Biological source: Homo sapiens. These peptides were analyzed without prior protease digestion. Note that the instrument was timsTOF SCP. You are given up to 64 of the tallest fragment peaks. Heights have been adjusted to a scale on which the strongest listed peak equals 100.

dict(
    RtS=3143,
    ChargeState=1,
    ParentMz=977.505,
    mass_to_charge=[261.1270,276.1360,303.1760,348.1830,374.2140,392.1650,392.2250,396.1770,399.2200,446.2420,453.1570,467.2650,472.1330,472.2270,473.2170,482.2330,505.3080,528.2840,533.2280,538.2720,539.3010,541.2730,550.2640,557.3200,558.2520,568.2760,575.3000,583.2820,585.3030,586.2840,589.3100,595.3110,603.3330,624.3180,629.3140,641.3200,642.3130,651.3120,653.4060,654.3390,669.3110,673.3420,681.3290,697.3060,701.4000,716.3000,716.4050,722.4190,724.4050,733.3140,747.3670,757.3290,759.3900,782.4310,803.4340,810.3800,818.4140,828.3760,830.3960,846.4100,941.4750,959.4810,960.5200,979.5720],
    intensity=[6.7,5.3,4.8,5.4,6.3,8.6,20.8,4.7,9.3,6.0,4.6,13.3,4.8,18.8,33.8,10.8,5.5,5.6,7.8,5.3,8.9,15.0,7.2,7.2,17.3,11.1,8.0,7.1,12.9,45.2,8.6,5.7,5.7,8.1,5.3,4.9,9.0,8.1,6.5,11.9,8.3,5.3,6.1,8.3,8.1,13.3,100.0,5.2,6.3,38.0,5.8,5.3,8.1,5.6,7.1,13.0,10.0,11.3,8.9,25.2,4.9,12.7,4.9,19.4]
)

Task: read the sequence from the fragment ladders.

The uncharged mass of the precursor at m/z 977.505 (1+) is 976.498 Da.

Starting from water plus a proton (19.018), the y series reads from the C-terminus:
y? 392.2250: +373.2072 = residues not identified by this step
y? 505.3080: +113.0830 = L/I
y? 716.4050: +211.0970 = perhaps N + P (order unknown)
y? 803.4340: +87.0290 = S
Interval from the last y ion to the full peptide (MH+): 174.07 = a gap consistent with S + S

Start at 1.007 (a proton) and follow the b series from the N-terminus:
b? 586.2840: +585.2767 = residues not identified by this step
b? 733.3140: +147.0300 = M(+15.99)
b? 846.4100: +113.0960 = L/I
From the last b ion to the whole peptide (MH+, less water): 113.08 = L/I

From these steps alone: [174.07]S[211.0970]LM(ox)LL. L is written for L/I.

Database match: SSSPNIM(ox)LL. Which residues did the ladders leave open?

174.07 Da is SS, whose residues add up to 174.064.
211.0970 Da is PN, whose residues add up to 211.096.
Calculated mass 976.490 Da; observed 976.498 Da.

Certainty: high
Ions assigned:
716.4050 y6
586.2840 b6
733.3140 b7
846.4100 b8
392.2250 y3
472.2270 internal-PNIM(ox)
716.3000 b7-NH3
585.3030 internal-PNIM(ox)L
959.4810 precursor-H2O
828.3760 b8-H2O
568.2760 b6-H2O
818.4140 a8
803.4340 y7
261.1270 internal-IM(ox)
374.2140 y3-H2O
505.3080 y4